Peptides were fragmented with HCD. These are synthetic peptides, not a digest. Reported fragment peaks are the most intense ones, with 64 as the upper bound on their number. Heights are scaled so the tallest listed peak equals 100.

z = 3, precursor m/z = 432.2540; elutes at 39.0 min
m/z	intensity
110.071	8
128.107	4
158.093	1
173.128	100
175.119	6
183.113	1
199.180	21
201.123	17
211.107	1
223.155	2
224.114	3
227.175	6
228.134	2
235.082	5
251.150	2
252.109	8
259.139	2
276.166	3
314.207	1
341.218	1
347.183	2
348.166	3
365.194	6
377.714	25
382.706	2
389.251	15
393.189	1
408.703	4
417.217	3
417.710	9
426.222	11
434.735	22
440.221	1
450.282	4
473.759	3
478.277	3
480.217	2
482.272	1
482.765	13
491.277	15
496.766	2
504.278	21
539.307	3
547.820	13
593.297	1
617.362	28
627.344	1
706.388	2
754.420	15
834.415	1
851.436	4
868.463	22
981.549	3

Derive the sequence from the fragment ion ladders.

The precursor's neutral mass is 1293.740 Da, given m/z 432.2540 and charge 3+.

y series from the C-terminal end, starting value H2O + H+ (19.018):
y1 175.119: +156.101 = R
y2 276.166: +101.047 = T
y3 389.251: +113.085 = L/I
y4 504.278: +115.027 = D
y5 617.362: +113.084 = L/I
y6 754.420: +137.058 = H
y7 868.463: +114.043 = N
y8 981.549: +113.086 = L/I
What is left from the last y ion to MH+: 313.20 = an unassigned stretch

b series, reading in from the N-terminus, initial value a proton (1.007):
b2 201.123: +200.116 = perhaps L/I + S, or T + V (order unknown)
b3 314.207: +113.084 = L/I

Putting the steps together: <200.116>LLNHLDLTR. This is not a full sequence. L is written for L/I.

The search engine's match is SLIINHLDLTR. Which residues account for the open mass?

The gap of 200.116 is SL, calculated 200.116.
Peptide mass: 1293.740 Da (calculated).

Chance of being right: 0.99
Peak identities:
m/z 175.119: y1
m/z 276.166: y2
m/z 389.251: y3
m/z 504.278: y4
m/z 617.362: y5
m/z 754.420: y6
m/z 377.714: y6²⁺
m/z 868.463: y7
m/z 434.735: y7²⁺
m/z 981.549: y8
m/z 491.277: y8²⁺
m/z 547.820: y9²⁺
m/z 201.123: b2
m/z 314.207: b3
m/z 158.093: y1-NH3
m/z 259.139: y2-NH3
m/z 851.436: y7-NH3
m/z 426.222: y7-NH3²⁺
m/z 482.272: y8-H2O²⁺
m/z 482.765: y8-NH3²⁺
m/z 539.307: y9-NH3²⁺
m/z 183.113: b2-H2O
m/z 173.128: a2
m/z 199.180: int(LI-CO)
m/z 223.155: int(HL-CO)
m/z 224.114: int(NH-CO)
m/z 227.175: int(LI)
m/z 228.134: int(IN)
m/z 251.150: int(HL)
m/z 252.109: int(NH)
m/z 341.218: int(IIN)
m/z 365.194: int(INH)
m/z 478.277: int(IINH)
m/z 480.217: int(NHLD)
m/z 110.071: imm. H